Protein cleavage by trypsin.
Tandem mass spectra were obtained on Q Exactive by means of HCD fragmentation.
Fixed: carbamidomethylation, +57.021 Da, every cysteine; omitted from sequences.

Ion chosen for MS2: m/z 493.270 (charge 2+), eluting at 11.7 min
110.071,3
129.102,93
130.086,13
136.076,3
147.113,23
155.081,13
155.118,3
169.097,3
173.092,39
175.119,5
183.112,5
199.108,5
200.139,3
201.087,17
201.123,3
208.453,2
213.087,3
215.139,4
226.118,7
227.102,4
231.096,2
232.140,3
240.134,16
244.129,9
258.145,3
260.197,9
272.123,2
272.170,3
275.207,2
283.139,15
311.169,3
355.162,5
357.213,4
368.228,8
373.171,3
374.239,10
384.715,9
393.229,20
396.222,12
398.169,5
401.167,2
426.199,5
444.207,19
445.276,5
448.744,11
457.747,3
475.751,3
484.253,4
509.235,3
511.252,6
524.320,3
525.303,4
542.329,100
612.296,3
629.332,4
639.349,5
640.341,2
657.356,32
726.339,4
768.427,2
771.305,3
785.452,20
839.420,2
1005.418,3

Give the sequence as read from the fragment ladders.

Neutral precursor mass: 984.525 Da, from m/z 493.270 at charge 2+.

y series, reading in from the C-terminus, initial value water plus a proton (19.018):
y1 147.113: +128.095 = K
y2 260.197: +113.084 = L/I
y3 374.239: +114.042 = N
y4 445.276: +71.037 = A
y5 542.329: +97.053 = P
y6 657.356: +115.027 = D
y7 785.452: +128.096 = K
Mass difference, last y ion to MH+: 200.08 = a gap, perhaps A + E

The b ions, taken from the N-terminus, build up from a proton (1.007):
b2 201.087: +200.080 = a gap, perhaps A + E
b4 444.207: +243.120 = a gap, perhaps D + K, or G + W, or R + S
b6 612.296: +168.089 = a gap, perhaps A + P
b7 726.339: +114.043 = N
b8 839.420: +113.081 = L/I
Subtracting water and the last b ion from MH+: 128.10 = K

Partial sequence: <gap 200.080>KDPANLK. Mass does not tell L from I, so L stands for either.

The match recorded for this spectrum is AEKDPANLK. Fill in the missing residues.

AE weighs 200.080, for the gap of 200.080.
Total: 984.524 Da calculated, 984.525 Da from the precursor.

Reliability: 0.99
Annotation:
y1-H2O	129.102
y1-NH3	130.086
y1	147.113
PA internal	169.097
a2	173.092
b2	201.087
DP internal	213.087
EK-H2O internal	240.134
KD internal	244.129
EK internal	258.145
y2	260.197
PAN internal	283.139
b3-H2O	311.169
b7-NH3++	355.162
y3-NH3	357.213
EKD internal	373.171
y3	374.239
y7-NH3++	384.715
y7++	393.229
PANL internal	396.222
DPAN internal	398.169
b4-H2O	426.199
b4	444.207
y4	445.276
y8-H2O++	448.744
y8++	457.747
y5-NH3	525.303
y5	542.329
b6	612.296
y6-H2O	639.349
y6	657.356
b7	726.339
y7-NH3	768.427
y7	785.452
b8	839.420